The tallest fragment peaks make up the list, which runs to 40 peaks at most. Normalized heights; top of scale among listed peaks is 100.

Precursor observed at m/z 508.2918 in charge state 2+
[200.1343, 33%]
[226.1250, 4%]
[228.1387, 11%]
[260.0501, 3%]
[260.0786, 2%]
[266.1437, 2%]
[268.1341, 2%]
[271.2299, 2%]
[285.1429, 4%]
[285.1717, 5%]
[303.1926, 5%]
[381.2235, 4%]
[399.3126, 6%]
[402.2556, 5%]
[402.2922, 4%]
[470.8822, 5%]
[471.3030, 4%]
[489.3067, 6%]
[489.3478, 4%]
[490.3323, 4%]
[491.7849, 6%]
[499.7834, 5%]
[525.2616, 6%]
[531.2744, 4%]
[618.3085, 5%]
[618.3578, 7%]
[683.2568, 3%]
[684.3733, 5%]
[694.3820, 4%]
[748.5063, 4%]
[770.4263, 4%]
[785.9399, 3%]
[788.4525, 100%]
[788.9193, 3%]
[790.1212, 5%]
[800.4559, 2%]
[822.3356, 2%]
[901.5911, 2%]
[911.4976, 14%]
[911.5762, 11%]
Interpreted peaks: y3 +GVK = 303.1926; y4 +V = 402.2556; y5 +S = 489.3067; y6 +E = 618.3578; y8 +GL = 788.4525; b2 +NL = 228.1387; b8 = 770.4263; y5-H2O = 471.3030; b3-NH3 = 268.1341; b4-NH3 = 381.2235; a2 = 200.1343; parent-NH3++ = 499.7834
Possible identities:
1) NLGLESVGVK, probability 99%
PTMs: none
Molecular formula: C44H78N12O15
Calculated mass: 1014.5710 Da
Matched intensity: 60%
Backbone bonds with an ion: 6 of 9
Measured neutral mass: 1014.569 Da

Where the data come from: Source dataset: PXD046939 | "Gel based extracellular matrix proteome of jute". The sample comes from Corchorus olitorius. Recorded for this sample: strain: O-4; material: seedling. The proteins had been digested by trypsin. Instrument: TripleTOF 6600.